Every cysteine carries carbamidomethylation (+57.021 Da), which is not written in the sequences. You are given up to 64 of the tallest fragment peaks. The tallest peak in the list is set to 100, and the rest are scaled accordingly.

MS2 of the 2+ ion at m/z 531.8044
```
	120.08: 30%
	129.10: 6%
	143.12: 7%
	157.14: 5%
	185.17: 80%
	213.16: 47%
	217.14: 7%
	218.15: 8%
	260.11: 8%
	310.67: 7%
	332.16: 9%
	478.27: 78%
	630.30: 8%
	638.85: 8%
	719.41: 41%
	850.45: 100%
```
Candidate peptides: {"VLMGAIPYAK": 0.90}
Mods: none | Formula: C50H83N11O12S | Calculated monoisotopic mass: 1061.5943 Da | Error: -0.1 ppm | Intensity explained: 84% | Cleavages seen: 4 of 9 | Residues whose order the peaks leave open: V1-L2, G4-I6, P7-Y8, A9-K10
Ions assigned:
```
	120.08: 30% (?)
	129.10: 6% (y1-H2O)
	143.12: 7% (?)
	157.14: 5% (?)
	185.17: 80% (a2)
	213.16: 47% (b2)
	217.14: 7% (?)
	218.15: 8% (y2)
	260.11: 8% (int MGA)
	310.67: 7% (?)
	332.16: 9% (int PYA)
	478.27: 78% (y4)
	630.30: 8% (?)
	638.85: 8% (?)
	719.41: 41% (y7)
	850.45: 100% (y8)
```

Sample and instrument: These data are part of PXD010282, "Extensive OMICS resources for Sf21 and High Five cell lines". Organisms in this study: Spodoptera frugiperda and Trichoplusia ni. The sample: strain: High Five; material: cells; extract: tryptic peptides, high pH reversed-phase prefractionated; method: MaxQuant Andromeda peak list, HCD FTMS. The digesting enzyme was trypsin. These are deconvoluted peaks, so an ion of higher charge, the precursor included, can appear at its 1+ m/z.